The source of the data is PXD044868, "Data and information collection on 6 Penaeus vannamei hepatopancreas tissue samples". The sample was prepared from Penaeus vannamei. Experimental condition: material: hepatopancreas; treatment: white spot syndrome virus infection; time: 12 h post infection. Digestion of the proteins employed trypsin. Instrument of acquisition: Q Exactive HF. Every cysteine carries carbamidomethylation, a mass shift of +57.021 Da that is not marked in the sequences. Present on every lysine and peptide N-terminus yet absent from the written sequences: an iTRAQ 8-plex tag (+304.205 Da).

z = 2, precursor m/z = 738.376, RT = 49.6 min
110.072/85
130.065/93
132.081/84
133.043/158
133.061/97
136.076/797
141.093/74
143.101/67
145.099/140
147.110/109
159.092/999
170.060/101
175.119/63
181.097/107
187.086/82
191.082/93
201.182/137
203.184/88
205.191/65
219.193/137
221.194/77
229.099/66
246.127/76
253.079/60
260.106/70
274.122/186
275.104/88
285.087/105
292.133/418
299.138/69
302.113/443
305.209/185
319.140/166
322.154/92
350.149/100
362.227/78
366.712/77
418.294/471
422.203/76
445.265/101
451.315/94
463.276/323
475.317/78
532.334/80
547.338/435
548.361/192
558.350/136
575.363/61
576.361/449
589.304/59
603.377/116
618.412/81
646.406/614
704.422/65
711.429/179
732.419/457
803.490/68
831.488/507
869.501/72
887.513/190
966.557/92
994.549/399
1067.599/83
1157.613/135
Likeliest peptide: LGQEVYYWN
Est. probability: 99%
Theoretical neutral mass: 1474.7399 Da
Explained intensity: 44%
Bond coverage: 8 of 8
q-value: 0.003
From protein: Putative basement membrane-specific heparan sulfate proteoglycan core protein isoform X11 (C7M84_005268, A0A3R7SUV3)
Precursor neutral mass: 1474.737 Da
Termini: one end was not made by the enzyme
Peak labels:
159.092 imm(W)
136.076 imm(Y)
831.488 b5
418.294 b1
732.419 b4
302.113 y2-NH3
994.549 b6
319.140 y2
1157.613 b7
603.377 b3
350.149 internal-YW
133.061 y1
966.557 a6
322.154 internal-YW-CO
475.317 b2
803.490 a5
704.422 a4